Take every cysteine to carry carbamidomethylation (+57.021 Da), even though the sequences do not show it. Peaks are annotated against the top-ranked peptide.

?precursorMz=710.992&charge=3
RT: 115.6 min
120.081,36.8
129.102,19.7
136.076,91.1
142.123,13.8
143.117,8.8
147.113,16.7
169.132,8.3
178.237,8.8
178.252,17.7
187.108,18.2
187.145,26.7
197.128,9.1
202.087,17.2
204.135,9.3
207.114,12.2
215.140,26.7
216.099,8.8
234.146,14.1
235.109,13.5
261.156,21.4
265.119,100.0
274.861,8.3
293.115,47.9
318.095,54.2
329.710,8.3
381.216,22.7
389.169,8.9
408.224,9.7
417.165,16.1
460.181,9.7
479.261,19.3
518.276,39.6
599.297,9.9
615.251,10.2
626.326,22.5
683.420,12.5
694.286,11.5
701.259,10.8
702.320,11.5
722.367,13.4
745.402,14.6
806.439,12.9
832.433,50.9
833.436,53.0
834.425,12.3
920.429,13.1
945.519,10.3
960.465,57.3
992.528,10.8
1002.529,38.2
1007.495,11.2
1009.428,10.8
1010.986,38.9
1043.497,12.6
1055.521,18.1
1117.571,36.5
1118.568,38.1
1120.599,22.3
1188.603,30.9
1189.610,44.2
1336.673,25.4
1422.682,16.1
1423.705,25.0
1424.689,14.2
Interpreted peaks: 147.11: y1 +K | 234.15: y2 +S | 381.22: y3 +F | 518.28: y4 +H | 745.40: y6 +NI | 832.43: y7 +S | 945.52: y8 +I | 1117.57: y10 +DG | 1188.60: y11 +A | 293.12: b2 +YE | 129.10: y1-H2O | 265.12: a2 | 318.10: int SDD | 417.17: int SDDV | 120.08: imm F | 136.08: imm Y | 833.44: y7 isotope | 1118.57: y10 isotope | 1189.61: y11 isotope
Suggested sequence: YESDDVSFADGISNIHFSK (99%)
Theoretical neutral mass: 2129.9542 Da | Intensity explained: 50% | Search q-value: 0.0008 | Precursor neutral mass: 2129.954 Da

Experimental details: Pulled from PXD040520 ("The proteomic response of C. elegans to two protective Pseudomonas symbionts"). Sample source (organism): Caenorhabditis elegans. enzyme=trypsin. Data were collected with HCD fragmentation on Orbitrap Fusion Lumos.